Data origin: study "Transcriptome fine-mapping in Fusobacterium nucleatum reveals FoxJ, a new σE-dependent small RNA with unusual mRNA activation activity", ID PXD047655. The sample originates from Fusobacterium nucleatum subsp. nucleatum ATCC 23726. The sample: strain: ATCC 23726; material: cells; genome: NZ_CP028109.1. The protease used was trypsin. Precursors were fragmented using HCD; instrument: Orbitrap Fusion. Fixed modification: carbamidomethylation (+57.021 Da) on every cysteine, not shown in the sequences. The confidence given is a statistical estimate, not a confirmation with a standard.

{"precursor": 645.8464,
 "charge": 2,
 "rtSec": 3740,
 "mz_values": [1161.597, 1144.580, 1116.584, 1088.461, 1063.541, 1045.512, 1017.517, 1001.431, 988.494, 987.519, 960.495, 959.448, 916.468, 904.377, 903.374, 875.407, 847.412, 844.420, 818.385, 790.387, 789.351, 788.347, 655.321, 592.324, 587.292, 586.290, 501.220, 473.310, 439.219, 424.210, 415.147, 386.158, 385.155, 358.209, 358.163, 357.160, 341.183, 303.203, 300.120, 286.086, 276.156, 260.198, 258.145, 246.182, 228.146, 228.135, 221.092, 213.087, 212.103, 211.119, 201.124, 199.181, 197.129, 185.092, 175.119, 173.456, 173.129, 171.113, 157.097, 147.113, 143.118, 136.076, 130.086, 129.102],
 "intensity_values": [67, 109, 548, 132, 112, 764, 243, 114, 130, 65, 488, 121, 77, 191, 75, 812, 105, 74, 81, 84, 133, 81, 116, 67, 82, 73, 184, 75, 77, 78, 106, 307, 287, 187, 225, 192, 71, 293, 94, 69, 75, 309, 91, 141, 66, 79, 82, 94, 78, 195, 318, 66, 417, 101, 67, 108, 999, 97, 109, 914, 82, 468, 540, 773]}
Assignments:
- 147.113: y1 +K
- 246.182: y2 +V
- 303.203: y3 +G
- 473.310: y5 +GI
- 1063.541: y9
- 228.146: b2 +AR
- 655.321: b5 +YYT
- 818.385: b6 +Y
- 875.407: b7 +G
- 988.494: b8 +I
- 1045.512: b9 +G
- 1144.580: b10 +V
- 129.102: y1-H2O
- 130.086: y1-NH3
- 211.119: b2-NH3
- 790.387: a6
- 847.412: a7
- 960.495: a8
- 1017.517: a9
- 1116.584: a10
- 228.135: internal GIG
- 136.076: immonium Y
Putative IDs:
1) ARYYTYGIGVK (0.99)
Mods: none; Monoisotopic mass: 1289.6768 Da; Mass error: +1.1 ppm; Share of listed intensity explained: 53%; Neutral mass: 1289.678 Da